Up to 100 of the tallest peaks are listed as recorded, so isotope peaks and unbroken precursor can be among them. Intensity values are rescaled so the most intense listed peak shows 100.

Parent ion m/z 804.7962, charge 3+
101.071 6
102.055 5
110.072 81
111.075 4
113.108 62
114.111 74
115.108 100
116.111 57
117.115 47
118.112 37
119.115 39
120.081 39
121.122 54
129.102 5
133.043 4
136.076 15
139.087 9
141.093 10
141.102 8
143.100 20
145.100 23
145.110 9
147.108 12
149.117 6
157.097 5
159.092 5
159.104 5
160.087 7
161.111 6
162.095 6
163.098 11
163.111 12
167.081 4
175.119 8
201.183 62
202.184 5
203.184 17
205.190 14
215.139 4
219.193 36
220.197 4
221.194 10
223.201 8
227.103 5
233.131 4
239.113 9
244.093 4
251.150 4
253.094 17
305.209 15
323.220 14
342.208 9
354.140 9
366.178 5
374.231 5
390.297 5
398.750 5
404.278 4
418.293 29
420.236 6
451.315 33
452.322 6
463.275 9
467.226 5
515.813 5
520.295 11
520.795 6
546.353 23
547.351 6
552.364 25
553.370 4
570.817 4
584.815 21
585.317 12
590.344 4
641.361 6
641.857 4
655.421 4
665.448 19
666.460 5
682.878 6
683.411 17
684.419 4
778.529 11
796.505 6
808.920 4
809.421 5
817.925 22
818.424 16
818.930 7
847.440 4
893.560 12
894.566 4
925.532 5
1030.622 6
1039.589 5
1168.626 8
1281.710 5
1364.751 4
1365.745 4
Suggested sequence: [+304.2054]-LQHLENELTHDIITK[+304.2054]
Posterior probability: 99%
Theoretical neutral mass: 2411.3634 Da | Mass error: +1.4 ppm | Share of listed intensity explained: 69% | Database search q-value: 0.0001 | Protein's organism: Homo sapiens | Precursor neutral mass: 2411.367 Da | Residues whose order the peaks leave open: none
Peak assignments: 101.071 is imm(Q) | 102.055 is imm(E) | 110.072 is imm(H) | 111.075 is imm(H) M+1 | 113.108 is reporter | 114.111 is reporter | 115.108 is reporter | 116.111 is reporter | 117.115 is reporter | 118.112 is reporter | 119.115 is reporter | 121.122 is reporter | 215.139 is internal LT | 239.113 is internal TH | 244.093 is internal EN | 251.150 is internal HL | 253.094 is internal HD | 342.208 is b3²⁺ | 354.140 is internal THD | 366.178 is internal HDI | 390.297 is a1 | 398.750 is b4²⁺ | 418.293 is b1 | 451.315 is y1 | 452.322 is y1 M+1 | 463.275 is b5²⁺ | 467.226 is internal LTHD | 515.813 is y6²⁺ | 520.295 is b6²⁺ | 520.795 is b6²⁺ M+1 | 546.353 is b2 | 547.351 is b2 M+1 | 552.364 is y2 | 553.370 is y2 M+1 | 584.815 is b7²⁺ | 585.317 is b7²⁺ M+1 | 641.361 is b8²⁺ | 641.857 is b8²⁺ M+1 | 655.421 is a3 | 665.448 is y3 | 682.878 is b9-H2O²⁺ | 683.411 is b3 | 684.419 is b3 M+1 | 778.529 is y4 | 796.505 is b4 | 808.920 is b11-H2O²⁺ | 809.421 is b11-H2O²⁺ M+1 | 817.925 is b11²⁺ | 818.424 is b11²⁺ M+1 | 818.930 is b11²⁺ M+2 | 893.560 is y5 | 894.566 is y5 M+1 | 925.532 is b5 | 1030.622 is y6 | 1039.589 is b6 | 1168.626 is b7 | 1281.710 is b8 | 1364.751 is b9-H2O | 1365.745 is b9-H2O M+1

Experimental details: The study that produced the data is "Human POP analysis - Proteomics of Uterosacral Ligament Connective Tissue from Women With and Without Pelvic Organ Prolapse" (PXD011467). The sample material stems from Homo sapiens. Protease for the digest: trypsin. Acquisition instrument: Q Exactive.